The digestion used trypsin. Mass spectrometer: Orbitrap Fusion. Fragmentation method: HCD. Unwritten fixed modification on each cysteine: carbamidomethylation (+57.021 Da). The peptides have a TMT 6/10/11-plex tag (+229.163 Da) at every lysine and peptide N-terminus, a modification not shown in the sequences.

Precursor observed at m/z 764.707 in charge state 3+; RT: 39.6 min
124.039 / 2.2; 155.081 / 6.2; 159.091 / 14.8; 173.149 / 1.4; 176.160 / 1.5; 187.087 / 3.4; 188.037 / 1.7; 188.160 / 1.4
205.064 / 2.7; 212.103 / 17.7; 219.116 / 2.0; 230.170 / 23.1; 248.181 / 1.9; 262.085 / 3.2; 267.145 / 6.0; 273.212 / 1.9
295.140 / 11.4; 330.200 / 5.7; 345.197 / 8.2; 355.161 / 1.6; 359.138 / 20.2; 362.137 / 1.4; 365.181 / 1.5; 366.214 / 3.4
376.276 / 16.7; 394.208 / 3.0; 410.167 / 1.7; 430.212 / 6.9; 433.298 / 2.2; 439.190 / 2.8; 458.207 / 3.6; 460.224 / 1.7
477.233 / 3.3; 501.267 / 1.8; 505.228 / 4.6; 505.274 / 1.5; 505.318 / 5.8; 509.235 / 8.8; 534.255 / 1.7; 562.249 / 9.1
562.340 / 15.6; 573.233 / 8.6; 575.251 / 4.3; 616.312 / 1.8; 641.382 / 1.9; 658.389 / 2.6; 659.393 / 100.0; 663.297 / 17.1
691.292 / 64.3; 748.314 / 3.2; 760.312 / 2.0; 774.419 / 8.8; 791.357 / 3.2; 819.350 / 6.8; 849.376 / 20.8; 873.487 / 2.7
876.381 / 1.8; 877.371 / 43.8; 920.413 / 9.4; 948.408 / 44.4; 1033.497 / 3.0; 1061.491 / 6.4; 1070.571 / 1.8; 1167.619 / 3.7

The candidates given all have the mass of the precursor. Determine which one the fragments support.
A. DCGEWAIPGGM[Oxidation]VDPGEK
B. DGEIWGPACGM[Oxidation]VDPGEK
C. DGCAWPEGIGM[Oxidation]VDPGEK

DCGEWAIPGGM[Oxidation]VDPGEK, labeled A. How many b and y ions match? 15 for A, 8 for B and 10 for C.

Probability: 0.99
Peak annotations:
internal PG	155.08
imm. W	159.09
internal GM[Oxidation]	205.06
internal PGG	212.10
whole tag	230.17
internal GGM[Oxidation]	262.09
y4(2+)	330.20
b1	345.20
internal PGGM[Oxidation]	359.14
internal M[Oxidation]VD	362.14
y1	376.28
internal PGGM[Oxidation]V	458.21
a2	477.23
b2	505.23
y2	505.32
a3	534.26
b3	562.25
y3	562.34
internal PGGM[Oxidation]VD	573.23
y10(2+)	616.31
y4-H2O	641.38
y4	659.39
a4	663.30
b4	691.29
y5	774.42
a5	849.38
y6	873.49
b5	877.37
a6	920.41
b6	948.41
a7	1033.50
b7	1061.49
y9-CH4SO	1070.57
y10-CH4SO	1167.62